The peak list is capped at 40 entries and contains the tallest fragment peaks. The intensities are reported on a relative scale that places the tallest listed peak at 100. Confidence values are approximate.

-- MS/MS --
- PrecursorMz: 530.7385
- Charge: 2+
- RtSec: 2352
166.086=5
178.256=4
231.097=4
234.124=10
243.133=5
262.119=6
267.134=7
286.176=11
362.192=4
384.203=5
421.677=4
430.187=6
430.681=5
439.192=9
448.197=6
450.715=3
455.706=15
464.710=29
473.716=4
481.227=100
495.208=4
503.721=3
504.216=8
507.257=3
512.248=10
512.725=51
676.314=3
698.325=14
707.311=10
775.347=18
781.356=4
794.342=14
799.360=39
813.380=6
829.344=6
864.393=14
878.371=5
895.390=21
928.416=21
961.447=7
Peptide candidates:
* NFDRSSSTF (confidence 99%)
Modifications: none
Chemical formula: C45H65N13O17
Monoisotopic mass: 1059.4621 Da
Precursor mass error: +0.3 ppm
Share of listed intensity explained: 37%
Bond coverage: 5 of 8
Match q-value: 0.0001
Taxon: Homo sapiens
Order taken from the database: D3-S6
Peak identities: y1 (166.086) | y2 (267.134) | y7 (799.360) | y8^2 (473.716) | b2 (262.119) | b6 (707.311) | b7 (794.342) | b8 (895.390) | b8^2 (448.197) | y8-H2O (928.416) | y8-H2O^2 (464.710) | b8-NH3 (878.371) | b8-H2O^2 (439.192) | a2 (234.124)
Apparently also in the isolation window: FVHQGETEL (2+, m/z 530.26): y3 (362.192) | b3 (384.203) | y6 (676.314) | b6 (698.325)

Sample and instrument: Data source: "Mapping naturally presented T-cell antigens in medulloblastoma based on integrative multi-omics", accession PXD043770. Source species: Homo sapiens. Experimental condition: material: brain tumor tissue; clinical group: medulloblastoma; extract: HLA class I immunoprecipitation (W6/32). Peptides analyzed as is, no protease digest. Instrument and fragmentation method: Orbitrap Fusion Lumos, CID.